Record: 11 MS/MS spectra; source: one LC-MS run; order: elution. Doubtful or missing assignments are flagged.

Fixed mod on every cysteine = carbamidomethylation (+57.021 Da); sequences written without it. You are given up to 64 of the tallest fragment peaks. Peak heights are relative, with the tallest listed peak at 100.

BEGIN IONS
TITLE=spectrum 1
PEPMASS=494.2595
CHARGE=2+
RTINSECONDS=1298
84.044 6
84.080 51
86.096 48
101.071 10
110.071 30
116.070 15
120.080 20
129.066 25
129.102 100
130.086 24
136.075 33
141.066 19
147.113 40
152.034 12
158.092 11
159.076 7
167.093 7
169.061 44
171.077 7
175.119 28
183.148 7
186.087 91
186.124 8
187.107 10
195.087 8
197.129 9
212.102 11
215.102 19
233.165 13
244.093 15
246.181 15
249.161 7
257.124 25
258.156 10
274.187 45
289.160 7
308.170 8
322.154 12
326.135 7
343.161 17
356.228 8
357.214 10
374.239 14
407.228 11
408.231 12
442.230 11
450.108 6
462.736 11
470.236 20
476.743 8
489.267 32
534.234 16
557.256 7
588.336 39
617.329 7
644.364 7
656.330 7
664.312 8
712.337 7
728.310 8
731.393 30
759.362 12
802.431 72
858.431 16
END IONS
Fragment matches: 147.113 is y1 | 246.181 is y2 | 374.239 is y3 | 489.267 is y4 | 588.336 is y5 | 731.393 is y6 | 802.431 is y7 | 186.087 is b2 | 257.124 is b3 | 129.102 is y1-H2O | 130.086 is y1-NH3 | 356.228 is y3-H2O | 357.214 is y3-NH3 | 169.061 is b2-NH3 | 158.092 is a2 | 343.161 is internal QAE(me) | 442.230 is internal QAE(me)V | 84.044 is Q-NH3 immonium | 84.080 is K-NH3 immonium | 101.071 is Q immonium
Likeliest peptide: GQAE(me)VDQVK [strong]
Mods: methylation on E4
Precursor error: +1.2 ppm
Share of listed intensity explained: 52%
Source protein: DNA-directed RNA polymerase subunit beta' (rpoC, A0A2G9IHY2)

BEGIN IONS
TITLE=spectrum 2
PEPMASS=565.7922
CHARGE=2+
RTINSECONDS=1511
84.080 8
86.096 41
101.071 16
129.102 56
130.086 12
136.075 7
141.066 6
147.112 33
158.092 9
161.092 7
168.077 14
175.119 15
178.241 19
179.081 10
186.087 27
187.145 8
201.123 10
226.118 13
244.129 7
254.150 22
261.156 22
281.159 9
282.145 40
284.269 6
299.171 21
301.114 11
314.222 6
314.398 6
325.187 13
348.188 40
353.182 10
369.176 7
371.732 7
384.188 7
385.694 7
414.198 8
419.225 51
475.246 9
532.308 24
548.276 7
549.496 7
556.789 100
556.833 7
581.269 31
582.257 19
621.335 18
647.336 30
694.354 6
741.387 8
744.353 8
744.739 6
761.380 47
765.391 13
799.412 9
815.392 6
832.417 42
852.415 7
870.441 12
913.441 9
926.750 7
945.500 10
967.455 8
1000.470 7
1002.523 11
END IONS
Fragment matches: 147.112 is y1 | 261.156 is y2 | 348.188 is y3 | 419.225 is y4 | 532.308 is y5 | 647.336 is y6 | 761.380 is y7 | 832.417 is y8 | 945.500 is y9 | 1002.523 is y10 | 186.087 is b2 | 299.171 is b3 | 129.102 is y1-H2O | 130.086 is y1-NH3 | 244.129 is y2-NH3 | 744.353 is y7-NH3 | 815.392 is y8-NH3 | 168.077 is b2-H2O | 281.159 is b3-H2O | 282.145 is b3-NH3 | 353.182 is b4-NH3 | 581.269 is b6-H2O | 582.257 is b6-NH3 | 694.354 is b7-H2O | 765.391 is b8-H2O | 852.415 is b9-H2O | 967.455 is b10-NH3 | 101.071 is a1 | 158.092 is a2 | 556.789 is precursor-H2O++ | 301.114 is internal AND | 414.198 is internal LAND | 84.080 is K-NH3 immonium | 86.096 is L/I immonium
Likeliest peptide: QGLANDIASNK [moderate]

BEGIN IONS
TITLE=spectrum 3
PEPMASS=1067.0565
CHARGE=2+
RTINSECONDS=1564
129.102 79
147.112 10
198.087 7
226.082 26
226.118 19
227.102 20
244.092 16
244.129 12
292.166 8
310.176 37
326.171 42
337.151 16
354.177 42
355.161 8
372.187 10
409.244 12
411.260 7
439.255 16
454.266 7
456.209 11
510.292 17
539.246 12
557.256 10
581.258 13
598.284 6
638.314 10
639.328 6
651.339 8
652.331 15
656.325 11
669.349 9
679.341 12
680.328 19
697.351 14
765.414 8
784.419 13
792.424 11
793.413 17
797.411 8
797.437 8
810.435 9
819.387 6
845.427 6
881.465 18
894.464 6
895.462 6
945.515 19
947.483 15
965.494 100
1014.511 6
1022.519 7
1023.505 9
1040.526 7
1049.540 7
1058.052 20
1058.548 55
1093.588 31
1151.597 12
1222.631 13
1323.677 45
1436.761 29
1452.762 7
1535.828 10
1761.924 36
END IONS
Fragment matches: 147.112 is y1 | 310.176 is y2 | 409.244 is y3 | 510.292 is y4 | 639.328 is y5 | 965.494 is y9 | 1093.588 is y10 | 1222.631 is y11 | 1323.677 is y12 | 1436.761 is y13 | 1535.828 is y14 | 1761.924 is y16 | 881.465 is y16++ | 945.515 is y17++ | 244.092 is b2 | 372.187 is b3 | 598.284 is b5 | 697.351 is b6 | 810.435 is b7 | 1040.526 is b9 | 129.102 is y1-H2O | 292.166 is y2-H2O | 947.483 is y9-H2O | 226.082 is b2-H2O | 354.177 is b3-H2O | 355.161 is b3-NH3 | 581.258 is b5-NH3 | 679.341 is b6-H2O | 680.328 is b6-NH3 | 792.424 is b7-H2O | 793.413 is b7-NH3 | 894.464 is b8-NH3 | 1022.519 is b9-H2O | 1023.505 is b9-NH3 | 1151.597 is b10-NH3 | 1058.052 is precursor-H2O++ | 1058.548 is precursor-NH3++ | 226.118 is internal PAG | 227.102 is internal PE | 244.129 is internal DK | 326.171 is internal PEV | 439.255 is internal PEVI | 454.266 is internal KPEV | 456.209 is internal PAGTE | 557.256 is internal PAGTET | 669.349 is internal PEVITE | 895.462 is b8-NH3 M+1
Likeliest peptide: QDKPEVITEKPAGTETVYK [very strong]
Mods: none
Precursor error: -0.8 ppm
Share of listed intensity explained: 86%

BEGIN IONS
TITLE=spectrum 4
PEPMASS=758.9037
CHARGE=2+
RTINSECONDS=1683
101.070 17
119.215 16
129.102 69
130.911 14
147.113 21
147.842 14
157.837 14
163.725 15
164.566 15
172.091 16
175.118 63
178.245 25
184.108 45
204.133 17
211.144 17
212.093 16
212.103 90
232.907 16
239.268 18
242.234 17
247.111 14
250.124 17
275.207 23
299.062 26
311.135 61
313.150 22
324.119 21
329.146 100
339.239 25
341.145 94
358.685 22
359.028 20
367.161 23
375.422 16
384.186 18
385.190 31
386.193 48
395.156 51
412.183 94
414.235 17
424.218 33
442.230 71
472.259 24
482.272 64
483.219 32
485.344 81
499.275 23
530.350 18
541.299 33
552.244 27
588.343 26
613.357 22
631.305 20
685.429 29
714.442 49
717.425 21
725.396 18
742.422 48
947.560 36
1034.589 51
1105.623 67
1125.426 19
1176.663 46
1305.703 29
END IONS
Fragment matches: 147.113 is y1 | 275.207 is y2 | 485.344 is y4 | 685.429 is y6 | 947.560 is y8 | 1034.589 is y9 | 1105.623 is y10 | 1176.663 is y11 | 1305.703 is y12 | 212.103 is b2 | 341.145 is b3 | 412.183 is b4 | 483.219 is b5 | 129.102 is y1-H2O | 324.119 is b3-NH3 | 395.156 is b4-NH3 | 552.244 is b6-H2O | 184.108 is a2 | 313.150 is a3 | 384.186 is a4 | 339.239 is internal PIK
Likeliest peptide: (+26)-ANEAASYVAEPIKK [strong]
Mods: an acetaldehyde adduct on the N-terminus
Precursor error: -0.3 ppm
Share of listed intensity explained: 45%
Source protein: Methionine--tRNA ligase (metG, A0A2M8TIC0)

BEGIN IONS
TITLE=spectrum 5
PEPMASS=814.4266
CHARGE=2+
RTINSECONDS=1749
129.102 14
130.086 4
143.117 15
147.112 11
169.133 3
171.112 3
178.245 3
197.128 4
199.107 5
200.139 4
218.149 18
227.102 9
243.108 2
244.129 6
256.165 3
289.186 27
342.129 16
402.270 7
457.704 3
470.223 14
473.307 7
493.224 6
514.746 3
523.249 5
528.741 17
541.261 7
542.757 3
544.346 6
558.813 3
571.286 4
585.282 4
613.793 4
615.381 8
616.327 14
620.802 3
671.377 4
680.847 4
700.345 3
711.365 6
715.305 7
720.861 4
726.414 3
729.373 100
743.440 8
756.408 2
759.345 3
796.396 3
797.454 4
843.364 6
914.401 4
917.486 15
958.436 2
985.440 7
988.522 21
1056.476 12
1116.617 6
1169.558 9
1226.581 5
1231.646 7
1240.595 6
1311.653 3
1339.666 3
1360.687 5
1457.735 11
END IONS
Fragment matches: -
Likeliest peptide: no reliable match

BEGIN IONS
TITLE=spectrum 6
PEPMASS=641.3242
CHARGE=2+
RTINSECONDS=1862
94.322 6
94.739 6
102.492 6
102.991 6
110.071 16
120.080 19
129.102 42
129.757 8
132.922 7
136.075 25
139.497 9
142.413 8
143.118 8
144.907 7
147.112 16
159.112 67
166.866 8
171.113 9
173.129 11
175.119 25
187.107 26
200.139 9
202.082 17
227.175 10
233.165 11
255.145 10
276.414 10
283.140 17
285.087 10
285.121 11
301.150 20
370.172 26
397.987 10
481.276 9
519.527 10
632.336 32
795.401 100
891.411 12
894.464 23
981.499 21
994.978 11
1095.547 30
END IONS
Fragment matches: 175.119 is y1 | 632.336 is y5 | 795.401 is y6 | 894.464 is y7 | 981.499 is y8 | 1095.547 is y9 | 187.107 is b2 | 301.150 is b3 | 283.140 is b3-H2O | 370.172 is b4-H2O | 159.112 is a2 | 202.082 is internal NS | 136.075 is Y immonium
Likeliest peptide: SVNSVYLNE(me)SR [strong]
Mods: methylation on E9
Precursor error: -1.7 ppm
Share of listed intensity explained: 58%

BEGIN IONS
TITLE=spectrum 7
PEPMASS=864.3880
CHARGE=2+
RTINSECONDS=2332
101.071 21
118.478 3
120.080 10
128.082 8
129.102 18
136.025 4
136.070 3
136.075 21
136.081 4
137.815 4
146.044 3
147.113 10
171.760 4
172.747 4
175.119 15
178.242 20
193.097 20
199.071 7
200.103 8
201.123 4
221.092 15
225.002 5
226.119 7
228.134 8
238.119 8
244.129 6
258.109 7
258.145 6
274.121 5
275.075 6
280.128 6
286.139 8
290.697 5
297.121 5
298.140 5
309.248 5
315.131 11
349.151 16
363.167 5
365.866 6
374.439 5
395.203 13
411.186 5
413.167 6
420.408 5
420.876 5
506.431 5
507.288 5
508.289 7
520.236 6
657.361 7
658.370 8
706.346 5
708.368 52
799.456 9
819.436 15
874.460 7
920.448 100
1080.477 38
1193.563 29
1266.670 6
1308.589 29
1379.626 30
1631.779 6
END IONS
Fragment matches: 175.119 is y1 | 395.203 is y3 | 508.289 is y4 | 708.368 is y6 | 920.448 is y8 | 1080.477 is y9 | 1193.563 is y10 | 1308.589 is y11 | 1379.626 is y12 | 221.092 is b2 | 349.151 is b3 | 193.097 is a2 | 200.103 is internal QA | 274.121 is internal LC | 315.131 is internal QAD | 363.167 is internal YQA | 413.167 is internal PDGE(me) | 101.071 is Q immonium | 136.075 is Y immonium
Likeliest peptide: GYQADLCPDGE(me)IGYR [strong]
Mods: methylation on E11
Precursor error: -0.4 ppm
Share of listed intensity explained: 60%

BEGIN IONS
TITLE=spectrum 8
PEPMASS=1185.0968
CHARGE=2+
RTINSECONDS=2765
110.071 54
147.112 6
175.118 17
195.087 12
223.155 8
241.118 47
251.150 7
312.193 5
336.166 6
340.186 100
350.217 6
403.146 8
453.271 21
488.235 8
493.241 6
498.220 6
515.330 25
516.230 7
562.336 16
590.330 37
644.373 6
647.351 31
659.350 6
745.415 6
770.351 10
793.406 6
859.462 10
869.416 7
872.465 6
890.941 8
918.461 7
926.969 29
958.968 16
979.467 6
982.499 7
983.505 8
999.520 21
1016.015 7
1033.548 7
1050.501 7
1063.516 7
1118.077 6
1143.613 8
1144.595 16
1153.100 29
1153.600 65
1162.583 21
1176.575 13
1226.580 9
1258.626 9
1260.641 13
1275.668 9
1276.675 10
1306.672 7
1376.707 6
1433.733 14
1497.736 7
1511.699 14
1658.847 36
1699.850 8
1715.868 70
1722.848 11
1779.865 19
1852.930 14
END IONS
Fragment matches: 175.118 is y1 | 515.330 is y5 | 644.373 is y6 | 745.415 is y7 | 859.462 is y8 | 1063.516 is y10 | 1226.580 is y11 | 1497.736 is y14 | 1722.848 is y16 | 1779.865 is y17 | 958.968 is y18++ | 241.118 is b2 | 340.186 is b3 | 453.271 is b4 | 590.330 is b5 | 647.351 is b6 | 872.465 is b8 | 1143.613 is b11 | 1306.672 is b12 | 999.520 is y10-CH4SO | 1162.583 is y11-CH4SO | 1275.668 is y12-CH4SO | 1376.707 is y13-CH4SO | 1433.733 is y14-CH4SO | 1658.847 is y16-CH4SO | 1715.868 is y17-CH4SO | 1852.930 is y18-CH4SO | 926.969 is y18-CH4SO++ | 312.193 is a3 | 562.336 is a5 | 1153.100 is precursor-CH4SO++ | 1176.575 is precursor-NH3++ | 195.087 is internal HG | 223.155 is internal LH-CO | 251.150 is internal LH | 350.217 is internal VLH | 110.071 is H immonium | 1153.600 is precursor-CH4SO++ M+1 | 1276.675 is y12-CH4SO M+1
Likeliest peptide: (+26)-VDVLHGPQGTLYGM(ox)NTEGGLIR [strong]
Mods: an acetaldehyde adduct on the N-terminus and oxidation on M14
Precursor error: -2.3 ppm
Share of listed intensity explained: 81%

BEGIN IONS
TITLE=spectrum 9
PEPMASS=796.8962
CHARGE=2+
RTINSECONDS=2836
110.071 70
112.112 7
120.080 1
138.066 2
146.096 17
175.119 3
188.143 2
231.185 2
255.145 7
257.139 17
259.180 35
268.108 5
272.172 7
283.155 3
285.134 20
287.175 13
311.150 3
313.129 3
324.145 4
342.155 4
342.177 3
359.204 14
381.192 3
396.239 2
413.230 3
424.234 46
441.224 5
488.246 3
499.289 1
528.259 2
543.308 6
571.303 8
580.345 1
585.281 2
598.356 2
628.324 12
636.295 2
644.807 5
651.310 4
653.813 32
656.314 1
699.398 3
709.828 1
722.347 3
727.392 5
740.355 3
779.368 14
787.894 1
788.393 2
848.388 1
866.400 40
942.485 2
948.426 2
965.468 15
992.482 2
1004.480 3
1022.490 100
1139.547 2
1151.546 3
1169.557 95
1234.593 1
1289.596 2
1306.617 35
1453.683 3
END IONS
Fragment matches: 175.119 is y1 | 272.172 is y2 | 359.204 is y3 | 488.246 is y4 | 651.310 is y5 | 722.347 is y6 | 779.368 is y7 | 866.400 is y8 | 965.468 is y9 | 1022.490 is y10 | 1169.557 is y11 | 585.281 is y11++ | 1306.617 is y12 | 653.813 is y12++ | 1453.683 is y13 | 287.175 is b2 | 424.234 is b3 | 571.303 is b4 | 628.324 is b5 | 727.392 is b6 | 942.485 is b9 | 1234.593 is b11 | 255.145 is y2-NH3 | 342.177 is y3-NH3 | 848.388 is y8-H2O | 1004.480 is y10-H2O | 1151.546 is y11-H2O | 1289.596 is y12-NH3 | 644.807 is y12-H2O++ | 112.112 is a1 | 259.180 is a2 | 396.239 is a3 | 543.308 is a4 | 699.398 is a6 | 787.894 is precursor-H2O++ | 257.139 is internal FH-CO | 285.134 is internal FH | 342.155 is internal HFG | 441.224 is internal HFGV | 110.071 is H immonium | 120.080 is F immonium | 788.393 is precursor-H2O++ M+1
Likeliest peptide: (+26)-IFHFGVSGAYESPR [strong]
Mods: an acetaldehyde adduct on the N-terminus
Precursor error: -0.3 ppm
Share of listed intensity explained: 91%

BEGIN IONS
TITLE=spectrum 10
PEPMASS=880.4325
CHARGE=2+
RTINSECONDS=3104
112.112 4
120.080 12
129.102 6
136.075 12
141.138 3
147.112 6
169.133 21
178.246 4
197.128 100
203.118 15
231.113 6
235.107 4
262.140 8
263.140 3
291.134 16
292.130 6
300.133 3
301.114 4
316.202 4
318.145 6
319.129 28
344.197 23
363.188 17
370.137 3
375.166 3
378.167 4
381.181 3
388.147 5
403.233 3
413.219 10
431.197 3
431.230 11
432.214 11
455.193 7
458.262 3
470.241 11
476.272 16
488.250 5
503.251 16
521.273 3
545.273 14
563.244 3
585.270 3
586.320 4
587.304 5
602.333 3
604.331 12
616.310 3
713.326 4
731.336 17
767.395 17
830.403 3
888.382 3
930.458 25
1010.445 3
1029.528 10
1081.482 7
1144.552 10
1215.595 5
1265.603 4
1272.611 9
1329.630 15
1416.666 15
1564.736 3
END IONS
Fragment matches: 147.112 is y1 | 262.140 is y2 | 363.188 is y3 | 476.272 is y4 | 604.331 is y5 | 767.395 is y6 | 930.458 is y7 | 1029.528 is y8 | 1144.552 is y9 | 1215.595 is y10 | 1272.611 is y11 | 1329.630 is y12 | 1416.666 is y13 | 197.128 is b2 | 344.197 is b3 | 431.230 is b4 | 488.250 is b5 | 545.273 is b6 | 616.310 is b7 | 731.336 is b8 | 830.403 is b9 | 129.102 is y1-H2O | 458.262 is y4-H2O | 586.320 is y5-H2O | 587.304 is y5-NH3 | 413.219 is b4-H2O | 470.241 is b5-H2O | 713.326 is b8-H2O | 112.112 is a1 | 169.133 is a2 | 316.202 is a3 | 403.233 is a4 | 235.107 is internal FS | 263.140 is internal VY | 292.130 is internal YQ | 301.114 is internal GGAD | 378.167 is internal DVY | 455.193 is internal YYQ | 120.080 is F immonium | 136.075 is Y immonium
Likeliest peptide: (+26)-IGFSGGADVYYQLTDK [strong]
Mods: an acetaldehyde adduct on the N-terminus
Precursor error: +2.3 ppm
Share of listed intensity explained: 75%

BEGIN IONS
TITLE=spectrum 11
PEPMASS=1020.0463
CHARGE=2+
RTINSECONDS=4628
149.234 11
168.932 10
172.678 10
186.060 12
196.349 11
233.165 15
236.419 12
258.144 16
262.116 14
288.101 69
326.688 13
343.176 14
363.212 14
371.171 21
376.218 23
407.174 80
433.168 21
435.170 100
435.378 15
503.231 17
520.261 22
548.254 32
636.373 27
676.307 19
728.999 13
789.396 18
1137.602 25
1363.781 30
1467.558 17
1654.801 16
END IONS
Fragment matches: 376.218 is y3 | 636.373 is y5 | 1137.602 is y10 | 1363.781 is y12 | 288.101 is b2 | 435.170 is b3 | 548.254 is b4 | 676.307 is b5 | 789.396 is b6 | 258.144 is y2-NH3 | 371.171 is b3-CH4SO | 407.174 is a3 | 520.261 is a4 | 262.116 is internal NF
Likeliest peptide: (+26)-M(ox)NFIQLLSSIDVFLTQK [strong]
Mods: an acetaldehyde adduct on the N-terminus and oxidation on M1
Precursor error: -1.4 ppm
Share of listed intensity explained: 69%

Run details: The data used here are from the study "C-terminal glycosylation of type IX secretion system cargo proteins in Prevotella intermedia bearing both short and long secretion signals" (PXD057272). Sampled organism(s): Prevotella intermedia ATCC 25611 = DSM 20706. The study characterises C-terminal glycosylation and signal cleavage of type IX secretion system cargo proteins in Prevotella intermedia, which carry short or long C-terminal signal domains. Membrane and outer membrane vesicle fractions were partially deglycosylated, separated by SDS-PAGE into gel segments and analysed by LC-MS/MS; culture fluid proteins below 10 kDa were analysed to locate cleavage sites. The sample: strain: ATCC 25611; medium: brain-heart infusion and tryptic soy broth with hemin, vitamin K and cysteine; time: 24 h growth. Digested with trypsin. The mass spectrometer used for acquisition was Orbitrap Fusion Lumos.